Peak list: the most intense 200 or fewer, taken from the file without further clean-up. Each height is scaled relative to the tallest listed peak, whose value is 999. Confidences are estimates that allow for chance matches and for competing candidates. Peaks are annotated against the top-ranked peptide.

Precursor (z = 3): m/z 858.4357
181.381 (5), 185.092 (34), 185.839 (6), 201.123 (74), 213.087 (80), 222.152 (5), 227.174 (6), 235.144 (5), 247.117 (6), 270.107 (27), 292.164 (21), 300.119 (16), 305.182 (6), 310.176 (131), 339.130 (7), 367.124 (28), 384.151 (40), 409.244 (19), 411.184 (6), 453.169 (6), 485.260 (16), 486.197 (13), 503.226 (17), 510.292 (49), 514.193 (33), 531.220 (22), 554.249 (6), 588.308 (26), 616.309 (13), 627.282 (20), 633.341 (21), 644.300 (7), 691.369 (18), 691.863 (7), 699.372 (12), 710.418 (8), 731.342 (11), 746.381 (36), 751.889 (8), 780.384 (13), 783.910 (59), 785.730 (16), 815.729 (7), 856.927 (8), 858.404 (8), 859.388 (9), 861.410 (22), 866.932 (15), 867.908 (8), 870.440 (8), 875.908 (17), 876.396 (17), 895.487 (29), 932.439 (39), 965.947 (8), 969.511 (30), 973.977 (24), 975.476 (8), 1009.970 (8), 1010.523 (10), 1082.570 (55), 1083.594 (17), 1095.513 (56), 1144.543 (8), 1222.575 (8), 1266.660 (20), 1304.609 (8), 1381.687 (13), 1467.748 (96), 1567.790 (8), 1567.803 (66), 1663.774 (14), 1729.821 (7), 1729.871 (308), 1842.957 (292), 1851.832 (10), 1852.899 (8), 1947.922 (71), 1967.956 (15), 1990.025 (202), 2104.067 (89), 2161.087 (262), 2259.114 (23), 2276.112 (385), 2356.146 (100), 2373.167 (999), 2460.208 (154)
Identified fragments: 310.176 y2 +YK, 409.244 y3 +V, 510.292 y4 +T, 895.487 y8, 1010.523 y9 +D, 633.341 y11²⁺ +RV, 1467.748 y13 +SD, 783.910 y14²⁺ +V, 1729.871 y15 +Y, 1842.957 y16 +L, 1990.025 y17 +F, 2104.067 y18 +N, 2161.087 y19 +G, 2276.112 y20 +D, 2373.167 y21 +P, 2460.208 y22 +S, 201.123 b2 +IS, 932.439 b17²⁺, 292.164 y2-H2O, 2356.146 y21-NH3, 185.092 int SP, 213.087 int PD, 270.107 int PDG, 300.119 int SPD, 384.151 int PDGN, 531.220 int PDGNF, 644.300 int PDGNFL
Candidate sequences:
#1 ISPDGNFLYVSDRVDANSITVYK: very strong
Modifications: none | Molecular formula: C115H177N29O38 | Mass error: +1.7 ppm | Source protein: 6-phosphogluconolactonase (SAMN05444388_105195, A0A1M5P155) | Protein positions: 274-296 | Observed mass: 2572.285 Da | Stretches of unproven order: S11-D12, R13-V14, A16-N17, S18-I19, Y22-K23

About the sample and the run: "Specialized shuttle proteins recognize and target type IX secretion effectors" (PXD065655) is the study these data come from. The sample was prepared from Flavobacterium johnsoniae. Sample conditions: strain: CJ1827 (streptomycin-resistant derivative of ATCC 17061); material: cell lysate; medium: Casitone Yeast Extract (CYE); extract: anti-GFP co-immunoprecipitation after DSSO cross-linking. Proteins were proteolysed with trypsin. The mass spectrometer used for acquisition was Q Exactive Plus. These are deconvoluted peaks, so an ion of higher charge, the precursor included, can appear at its 1+ m/z.